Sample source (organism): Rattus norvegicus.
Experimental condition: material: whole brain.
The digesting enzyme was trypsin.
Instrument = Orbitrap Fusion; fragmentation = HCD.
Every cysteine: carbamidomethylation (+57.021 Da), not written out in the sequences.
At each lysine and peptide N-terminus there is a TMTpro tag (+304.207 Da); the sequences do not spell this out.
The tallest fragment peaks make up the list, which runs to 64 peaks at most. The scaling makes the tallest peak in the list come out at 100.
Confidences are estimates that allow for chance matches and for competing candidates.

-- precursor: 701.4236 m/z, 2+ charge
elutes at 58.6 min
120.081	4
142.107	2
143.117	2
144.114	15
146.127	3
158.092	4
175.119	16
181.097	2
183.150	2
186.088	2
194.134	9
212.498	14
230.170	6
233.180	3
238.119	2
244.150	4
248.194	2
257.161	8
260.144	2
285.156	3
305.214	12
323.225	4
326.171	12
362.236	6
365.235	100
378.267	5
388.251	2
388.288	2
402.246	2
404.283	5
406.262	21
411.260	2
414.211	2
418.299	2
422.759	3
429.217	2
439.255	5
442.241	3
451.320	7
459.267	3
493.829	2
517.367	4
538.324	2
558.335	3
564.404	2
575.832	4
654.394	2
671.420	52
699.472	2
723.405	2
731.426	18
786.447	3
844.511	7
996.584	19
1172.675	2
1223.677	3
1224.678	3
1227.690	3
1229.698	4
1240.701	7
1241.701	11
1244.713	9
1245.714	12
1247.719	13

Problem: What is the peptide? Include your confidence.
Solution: TPLDLVGGAVR
Confidence: secure, 99%

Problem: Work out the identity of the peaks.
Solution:
671.420 → y7+
406.262 → b1+
996.584 → y10+
731.426 → b4+
175.119 → y1+
326.171 → internal-PLD
305.214 → whole tag
257.161 → y2-NH3+
844.511 → b5+
378.267 → a1+
439.255 → internal-PLDL
158.092 → y1-NH3+
459.267 → y5+
558.335 → y6+
786.447 → y8+
285.156 → internal-VGGA
442.241 → y5-NH3+
402.246 → y4+
538.324 → internal-PLDLV
186.088 → internal-GGA
654.394 → y7-NH3+

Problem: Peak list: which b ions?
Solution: b1, b4 and b5.